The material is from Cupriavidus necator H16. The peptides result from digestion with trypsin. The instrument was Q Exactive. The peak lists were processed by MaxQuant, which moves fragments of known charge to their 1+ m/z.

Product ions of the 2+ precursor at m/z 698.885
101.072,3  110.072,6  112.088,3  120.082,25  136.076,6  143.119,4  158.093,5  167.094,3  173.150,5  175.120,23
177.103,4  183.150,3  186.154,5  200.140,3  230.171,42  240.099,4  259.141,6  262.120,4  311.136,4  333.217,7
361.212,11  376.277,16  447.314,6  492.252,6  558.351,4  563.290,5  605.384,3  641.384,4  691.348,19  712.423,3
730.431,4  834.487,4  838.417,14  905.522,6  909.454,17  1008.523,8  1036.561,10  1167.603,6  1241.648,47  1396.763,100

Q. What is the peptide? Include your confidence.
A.
* (+229.16)-MMAQFAVLTR, probability 99%

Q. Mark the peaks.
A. {"Imm-Q": 101.072, "Imm-R-NH3": 112.088, "Imm-F": 120.082, "y1-NH3": 158.093, "y1": 175.120, "intact tag": 230.171, "y2-NH3": 259.141, "a1": 333.217, "b1": 361.212, "b2": 492.252, "b3": 563.290, "b4": 691.348, "y7": 834.487, "b5": 838.417, "y8": 905.522, "b6": 909.454, "b7": 1008.523, "y9": 1036.561, "prec": 1396.763}

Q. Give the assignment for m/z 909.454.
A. m/z: 909.454 | Ion: b6 | Description: the first 6 residues (MMAQFA), charge 1+

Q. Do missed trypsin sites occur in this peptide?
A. No, none.